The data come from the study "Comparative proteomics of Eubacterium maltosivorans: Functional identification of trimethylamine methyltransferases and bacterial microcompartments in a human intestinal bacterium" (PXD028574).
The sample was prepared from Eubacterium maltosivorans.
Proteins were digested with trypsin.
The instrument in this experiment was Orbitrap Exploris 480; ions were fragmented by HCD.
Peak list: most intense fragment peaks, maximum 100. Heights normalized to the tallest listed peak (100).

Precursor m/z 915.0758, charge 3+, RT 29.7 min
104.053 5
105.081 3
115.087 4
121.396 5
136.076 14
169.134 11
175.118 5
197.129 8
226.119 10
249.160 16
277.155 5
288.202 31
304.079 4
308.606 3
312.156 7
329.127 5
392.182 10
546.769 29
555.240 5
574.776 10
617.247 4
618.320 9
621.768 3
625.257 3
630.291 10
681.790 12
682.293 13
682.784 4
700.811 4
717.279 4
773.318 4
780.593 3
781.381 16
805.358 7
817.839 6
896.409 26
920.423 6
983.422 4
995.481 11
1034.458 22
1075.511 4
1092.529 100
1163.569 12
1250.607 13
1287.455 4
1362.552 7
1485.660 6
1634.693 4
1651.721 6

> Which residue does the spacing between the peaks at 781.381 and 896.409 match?
That is a gap of 115.028, so it matches aspartate (D) (residue mass 115.027).

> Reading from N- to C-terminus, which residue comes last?
Arginine (R).

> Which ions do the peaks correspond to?
175.118 = y1, 288.202 = y2, 618.320 = y5, 781.381 = y6, 896.409 = y7, 995.481 = y8, 1092.529 = y9, 546.769 = y9^2, 1163.569 = y10, 1250.607 = y11, 277.155 = b2, 392.182 = b3, 555.240 = b4, 920.423 = b7, 1034.458 = b8, 630.291 = b10^2, 681.790 = b11^2, 1075.511 = y9-NH3, 621.768 = b10-NH3^2, 817.839 = b14-NH3^2, 249.160 = a2, 169.134 = PV-CO internal, 197.129 = PV internal, 226.119 = PQ internal, 312.156 = PVD internal, 329.127 = PQC internal, 104.053 = Imm-M, 136.076 = Imm-Y, 682.293 = b11^2 13C

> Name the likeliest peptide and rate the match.
LYDYIHDNPQCMSAPVDYTNDIR
Conf.: 99%